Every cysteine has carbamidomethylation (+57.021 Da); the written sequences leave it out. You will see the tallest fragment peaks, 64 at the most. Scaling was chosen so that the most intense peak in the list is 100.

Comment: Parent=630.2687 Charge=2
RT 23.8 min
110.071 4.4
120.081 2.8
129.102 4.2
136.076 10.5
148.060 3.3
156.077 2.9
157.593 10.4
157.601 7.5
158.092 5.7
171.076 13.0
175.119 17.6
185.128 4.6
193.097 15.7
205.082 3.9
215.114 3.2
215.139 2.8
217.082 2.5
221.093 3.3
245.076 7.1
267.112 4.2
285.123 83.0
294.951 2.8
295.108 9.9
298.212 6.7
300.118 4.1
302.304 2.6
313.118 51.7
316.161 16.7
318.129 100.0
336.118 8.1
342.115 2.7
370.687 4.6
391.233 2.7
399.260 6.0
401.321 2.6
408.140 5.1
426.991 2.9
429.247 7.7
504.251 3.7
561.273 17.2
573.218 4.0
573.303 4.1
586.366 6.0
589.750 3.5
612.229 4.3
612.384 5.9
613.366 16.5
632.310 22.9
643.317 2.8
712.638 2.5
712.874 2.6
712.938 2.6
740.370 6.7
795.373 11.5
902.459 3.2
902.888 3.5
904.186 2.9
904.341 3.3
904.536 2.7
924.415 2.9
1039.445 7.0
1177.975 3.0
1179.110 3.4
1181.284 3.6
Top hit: GYDEYAGSNQR, very strong
Calculated monoisotopic mass: 1258.5214 Da
Matched intensity: 22%
Precursor neutral mass: 1258.523 Da
Order taken from the database: G1-Y2, S8-Q10
Assignments: 136.08 Y immonium, 158.09 y1-17, 175.12 y1, 193.10 a2, 221.09 b2, 336.12 b3, 408.14 internal YDE, 504.25 y4, 561.27 y5, 632.31 y6, 795.37 y7, 924.42 y8, 1039.45 y9

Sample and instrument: The sample was prepared from Phaffia rhodozyma. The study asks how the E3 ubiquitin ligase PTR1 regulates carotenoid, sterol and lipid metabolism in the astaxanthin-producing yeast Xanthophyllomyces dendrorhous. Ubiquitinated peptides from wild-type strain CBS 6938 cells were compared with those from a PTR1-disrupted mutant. The peptides result from digestion with trypsin. Instrument: Q Exactive HF-X, HCD.